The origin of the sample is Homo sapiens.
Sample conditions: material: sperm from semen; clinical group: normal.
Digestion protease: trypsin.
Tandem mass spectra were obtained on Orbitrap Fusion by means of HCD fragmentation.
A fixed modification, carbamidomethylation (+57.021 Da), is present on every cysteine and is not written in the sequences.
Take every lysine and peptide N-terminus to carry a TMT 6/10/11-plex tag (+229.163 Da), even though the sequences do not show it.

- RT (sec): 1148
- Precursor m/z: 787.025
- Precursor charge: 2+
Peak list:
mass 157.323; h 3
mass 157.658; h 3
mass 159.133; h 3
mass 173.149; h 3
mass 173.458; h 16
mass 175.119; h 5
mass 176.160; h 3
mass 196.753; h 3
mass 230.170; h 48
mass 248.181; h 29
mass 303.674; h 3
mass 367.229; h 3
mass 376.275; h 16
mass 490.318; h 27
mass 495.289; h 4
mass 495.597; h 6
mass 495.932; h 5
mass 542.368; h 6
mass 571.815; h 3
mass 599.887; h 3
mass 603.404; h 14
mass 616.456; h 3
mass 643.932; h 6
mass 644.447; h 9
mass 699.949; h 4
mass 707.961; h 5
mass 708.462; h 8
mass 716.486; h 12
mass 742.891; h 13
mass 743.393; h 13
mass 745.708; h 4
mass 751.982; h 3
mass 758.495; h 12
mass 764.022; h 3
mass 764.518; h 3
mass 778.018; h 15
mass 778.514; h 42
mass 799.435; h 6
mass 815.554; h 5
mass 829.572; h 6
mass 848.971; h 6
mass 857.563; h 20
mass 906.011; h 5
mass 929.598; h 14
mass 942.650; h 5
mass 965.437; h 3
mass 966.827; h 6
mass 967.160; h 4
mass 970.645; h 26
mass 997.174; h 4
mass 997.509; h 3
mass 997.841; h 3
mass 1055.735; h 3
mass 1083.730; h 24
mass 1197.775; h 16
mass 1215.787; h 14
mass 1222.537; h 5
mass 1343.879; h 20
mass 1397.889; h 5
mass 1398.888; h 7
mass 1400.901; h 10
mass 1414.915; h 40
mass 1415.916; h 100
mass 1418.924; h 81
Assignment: GKNVLINK
Conf.: very strong
Modifications: only the fixed ones | Formula: C63[13C]12H132N15[15N]3O17 | Share of listed intensity explained: 41% | Backbone bonds with an ion: 7 of 7
Peak assignments:
y1: 376.275
y2: 490.318
y3: 603.404
y4: 716.486
y5: 815.554
y6: 929.598
y7^2: 643.932
b2: 644.447
b3: 758.495
b4: 857.563
b5: 970.645
b6: 1083.730
b6^2: 542.368
b7: 1197.775
a2: 616.456
a4: 829.572
a5: 942.650
a6: 1055.735
parent-H2O^2: 778.018
parent-NH3^2: 778.514
whole tag: 230.170